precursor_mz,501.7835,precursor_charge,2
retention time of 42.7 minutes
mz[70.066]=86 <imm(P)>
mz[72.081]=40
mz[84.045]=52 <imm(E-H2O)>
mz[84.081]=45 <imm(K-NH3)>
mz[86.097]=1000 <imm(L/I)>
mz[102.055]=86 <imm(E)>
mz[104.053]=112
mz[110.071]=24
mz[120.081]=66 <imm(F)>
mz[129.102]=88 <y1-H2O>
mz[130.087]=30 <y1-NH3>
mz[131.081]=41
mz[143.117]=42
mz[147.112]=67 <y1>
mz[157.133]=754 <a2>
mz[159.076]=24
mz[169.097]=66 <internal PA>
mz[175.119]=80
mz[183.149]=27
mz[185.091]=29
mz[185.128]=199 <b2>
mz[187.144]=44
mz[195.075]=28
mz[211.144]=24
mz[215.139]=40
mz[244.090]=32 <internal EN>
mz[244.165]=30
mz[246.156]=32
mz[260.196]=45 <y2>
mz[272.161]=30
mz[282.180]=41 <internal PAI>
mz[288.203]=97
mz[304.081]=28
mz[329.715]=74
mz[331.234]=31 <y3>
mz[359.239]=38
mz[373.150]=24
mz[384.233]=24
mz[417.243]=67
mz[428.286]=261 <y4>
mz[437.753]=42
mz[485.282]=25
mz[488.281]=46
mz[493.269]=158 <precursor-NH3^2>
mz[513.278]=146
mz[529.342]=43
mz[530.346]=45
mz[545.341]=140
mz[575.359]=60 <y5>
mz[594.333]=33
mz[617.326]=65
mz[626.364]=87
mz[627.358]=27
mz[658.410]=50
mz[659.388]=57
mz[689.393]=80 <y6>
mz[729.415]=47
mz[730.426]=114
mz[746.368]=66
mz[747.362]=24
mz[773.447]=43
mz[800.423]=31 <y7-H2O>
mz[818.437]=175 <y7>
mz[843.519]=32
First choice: AIENFPAIK
Probability correct: 70%
Not ruled out: ALENFPAIK [25%]
Probable second peptide in the scan: RVQEIMEEELAR, charge 3, m/z 501.59; its peaks: y1 175.119, y2 246.156, y3 359.239, b3 384.233, y4 488.281, b4 513.278, y5 617.326, b5 626.364, y6 746.368

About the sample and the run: The sample was sourced from Maribacter sp. MAR_2009_72. Conditions of this sample: strain: MAR_2009_72 (DSM 29384); material: cells; medium: HaHa_100V with 0.3 g/L casamino acids; treatment: galactose; dose: 2 g/L; time: harvest at OD600 0.25. Digestion enzyme: trypsin. Acquisition: HCD on Q Exactive HF.